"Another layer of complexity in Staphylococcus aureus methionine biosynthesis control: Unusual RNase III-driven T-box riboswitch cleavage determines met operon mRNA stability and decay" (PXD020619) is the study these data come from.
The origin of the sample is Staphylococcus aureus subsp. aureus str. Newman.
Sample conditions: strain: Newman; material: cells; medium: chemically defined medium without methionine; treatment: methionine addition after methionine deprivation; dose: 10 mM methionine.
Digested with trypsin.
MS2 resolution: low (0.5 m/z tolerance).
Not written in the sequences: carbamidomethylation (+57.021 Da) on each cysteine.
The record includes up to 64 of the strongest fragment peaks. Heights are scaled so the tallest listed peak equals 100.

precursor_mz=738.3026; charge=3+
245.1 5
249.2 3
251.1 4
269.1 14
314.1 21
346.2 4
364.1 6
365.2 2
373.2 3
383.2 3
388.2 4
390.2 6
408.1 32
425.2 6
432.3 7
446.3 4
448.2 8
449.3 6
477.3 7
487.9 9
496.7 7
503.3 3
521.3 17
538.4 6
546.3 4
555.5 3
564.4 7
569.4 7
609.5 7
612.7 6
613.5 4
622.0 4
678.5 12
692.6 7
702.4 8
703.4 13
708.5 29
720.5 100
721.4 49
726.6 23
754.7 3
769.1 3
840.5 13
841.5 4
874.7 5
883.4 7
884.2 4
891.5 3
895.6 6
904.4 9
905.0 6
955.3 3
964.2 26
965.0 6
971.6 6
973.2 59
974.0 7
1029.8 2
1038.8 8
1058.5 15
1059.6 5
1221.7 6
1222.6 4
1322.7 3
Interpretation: HMHGFGSHTYSMYNDSGER [very strong, 99%]
Chemical formula: C93H129N29O31S2
Mass error: +0.4 ppm
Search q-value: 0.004
Order not fixed by the main ion series: H1-M2, G4-H8, N14-D15, S16-R19
Assigned peaks:
- b2-H2O, 251.1
- b2, 269.1
- b3-H2O, 388.2
- y4, 448.2
- b9-H2O(2+), 487.9
- y5-NH3, 546.3
- b11(2+), 622.0
- b12-H2O(2+), 678.5
- b13(2+), 769.1
- y7, 840.5
- y7+i, 841.5
- b15(2+), 883.4
- b8, 891.5
- y16(2+), 904.4
- y17-H2O(2+) or y17-NH3(2+), 964.2
- y8, 971.6
- y17(2+), 973.2
- y9, 1058.5
- y9+i, 1059.6
- y10, 1221.7
- y10+i, 1222.6
- y11, 1322.7